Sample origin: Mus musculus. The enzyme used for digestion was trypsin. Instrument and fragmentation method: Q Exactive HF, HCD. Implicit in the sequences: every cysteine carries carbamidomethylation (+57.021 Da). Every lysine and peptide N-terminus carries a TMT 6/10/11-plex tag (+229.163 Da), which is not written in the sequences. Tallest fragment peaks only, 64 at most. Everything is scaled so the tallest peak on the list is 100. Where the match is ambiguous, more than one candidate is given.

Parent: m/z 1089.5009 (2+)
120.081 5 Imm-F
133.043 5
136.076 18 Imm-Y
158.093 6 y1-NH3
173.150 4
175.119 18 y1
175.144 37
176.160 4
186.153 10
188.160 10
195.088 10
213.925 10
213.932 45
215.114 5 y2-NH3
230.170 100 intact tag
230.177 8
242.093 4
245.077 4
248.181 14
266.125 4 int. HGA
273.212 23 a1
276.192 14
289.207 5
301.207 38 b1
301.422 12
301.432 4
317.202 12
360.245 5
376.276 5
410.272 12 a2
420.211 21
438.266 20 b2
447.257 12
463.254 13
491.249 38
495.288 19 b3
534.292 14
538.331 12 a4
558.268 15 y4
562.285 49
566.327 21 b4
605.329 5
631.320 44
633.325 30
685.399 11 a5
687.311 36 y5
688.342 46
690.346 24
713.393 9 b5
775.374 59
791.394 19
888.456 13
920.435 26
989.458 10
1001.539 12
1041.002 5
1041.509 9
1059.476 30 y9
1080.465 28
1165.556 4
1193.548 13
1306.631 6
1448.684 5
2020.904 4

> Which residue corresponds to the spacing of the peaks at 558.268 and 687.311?
Measured gap 129.043 versus residue mass 129.043: a match to glutamate (E).

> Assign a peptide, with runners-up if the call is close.
AHGAFYQDGSLDEYYGR
Estimated confidence: probable

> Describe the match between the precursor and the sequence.
Error in ppm: -6.6 (calculated m/z 1089.5081).

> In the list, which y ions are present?
y1, y4, y5 and y9.

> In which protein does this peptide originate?
Immunoglobulin-like domain-containing receptor 2 (Ildr2, B5TVM2), residues 478 to 494.